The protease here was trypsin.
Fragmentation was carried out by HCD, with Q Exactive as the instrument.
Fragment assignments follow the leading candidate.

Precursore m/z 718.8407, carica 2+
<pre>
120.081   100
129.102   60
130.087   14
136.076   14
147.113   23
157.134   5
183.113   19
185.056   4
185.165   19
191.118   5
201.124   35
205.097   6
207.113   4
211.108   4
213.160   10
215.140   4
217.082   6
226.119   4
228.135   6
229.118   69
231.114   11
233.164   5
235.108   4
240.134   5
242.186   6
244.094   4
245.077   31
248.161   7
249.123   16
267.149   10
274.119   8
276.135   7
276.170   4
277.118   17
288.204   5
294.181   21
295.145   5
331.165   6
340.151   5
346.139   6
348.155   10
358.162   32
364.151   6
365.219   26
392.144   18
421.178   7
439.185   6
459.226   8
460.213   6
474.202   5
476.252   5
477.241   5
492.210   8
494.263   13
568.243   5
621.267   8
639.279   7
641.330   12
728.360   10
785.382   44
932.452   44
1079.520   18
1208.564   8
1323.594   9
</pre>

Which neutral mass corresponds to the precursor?
From (m/z − 1.00728) × 2 we get 1435.667 Da.

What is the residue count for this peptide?
12 residues in total.

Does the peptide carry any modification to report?
Yes, it has deamidation on N2.

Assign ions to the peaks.
y1 +K 147.113
y2 +F 294.181
y3 +A 365.219
y4 +E 494.263
y5 +F 641.330
y6 +S 728.360
y7 +G 785.382
y8 +F 932.452
y9 +F 1079.520
y10 +E 1208.564
y11 +N[+0.9840] 1323.594
b2 +IN[+0.9840] 229.118
b3 +E 358.162
y1-H2O 129.102
y1-NH3 130.087
y2-H2O 276.170
y4-H2O 476.252
b2-H2O 211.108
b3-H2O 340.151
a2 201.124
int. FG 205.097
int. SF-CO 207.113
int. N[+0.9840]E-CO 217.082
int. SF 235.108
int. N[+0.9840]E 245.077
int. EF-CO 249.123
int. FF-CO 267.149
int. EF 277.118
int. FF 295.145
int. SFE-H2O 346.139
int. FEA 348.155
int. SFE 364.151
int. N[+0.9840]EF 392.144
F immonium 120.081

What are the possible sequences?
IN[+0.9840]EFFGSFEAFK
Certainty: high, 99%

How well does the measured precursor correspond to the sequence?
Theoretical m/z = 718.8403, thus error = +0.6 ppm.

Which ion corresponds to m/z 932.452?
m/z: 932.452 | Ion: y8 | Description: the last 8 residues (FGSFEAFK), charge 1+